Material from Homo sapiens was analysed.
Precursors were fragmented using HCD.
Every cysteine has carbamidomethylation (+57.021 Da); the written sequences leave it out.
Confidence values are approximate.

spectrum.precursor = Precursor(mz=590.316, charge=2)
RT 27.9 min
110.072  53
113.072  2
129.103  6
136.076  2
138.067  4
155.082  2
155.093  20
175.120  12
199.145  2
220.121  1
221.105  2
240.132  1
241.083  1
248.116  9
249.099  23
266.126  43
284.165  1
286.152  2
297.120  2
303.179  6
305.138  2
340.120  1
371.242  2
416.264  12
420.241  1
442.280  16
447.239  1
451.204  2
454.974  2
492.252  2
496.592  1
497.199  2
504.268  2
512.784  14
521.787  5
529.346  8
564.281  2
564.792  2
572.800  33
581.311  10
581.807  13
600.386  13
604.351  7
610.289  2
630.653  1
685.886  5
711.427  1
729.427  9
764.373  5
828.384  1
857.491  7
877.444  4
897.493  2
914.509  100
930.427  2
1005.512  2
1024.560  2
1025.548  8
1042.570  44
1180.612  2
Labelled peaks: 175.120 [y(1) +R] | 303.179 [y(2) +Q] | 416.264 [y(3) +L] | 529.346 [y(4) +I] | 600.386 [y(5) +A] | 729.427 [y(6) +E] | 857.491 [y(7) +Q] | 914.509 [y(8) +G] | 1042.570 [y(9) +Q] | 521.787 [y(9)^2] | 266.126 [b(2) +HQ] | 451.204 [b(4) +GQ] | 764.373 [b(7) +EAI] | 1005.512 [b(9) +LQ] | 286.152 [y(2)-NH3] | 711.427 [y(6)-H2O] | 420.241 [y(7)-H2O^2] | 897.493 [y(8)-NH3] | 1024.560 [y(9)-H2O] | 1025.548 [y(9)-NH3] | 512.784 [y(9)-H2O^2] | 248.116 [b(2)-H2O] | 249.099 [b(2)-NH3] | 305.138 [b(3)-H2O] | 581.311 [precursor-H2O^2] | 581.807 [precursor-NH3^2] | 110.072 [H immonium]
Candidate: HQGQEAILQR (0.99)
Calculated mass: 1178.6156 Da
Share of listed intensity explained: 75%
Source protein: m7GpppX diphosphatase (DCPS, Q96C86)
Residues: 246-255
Species: Homo sapiens
Precursor neutral mass: 1178.617 Da
Residues whose order the peaks leave open: none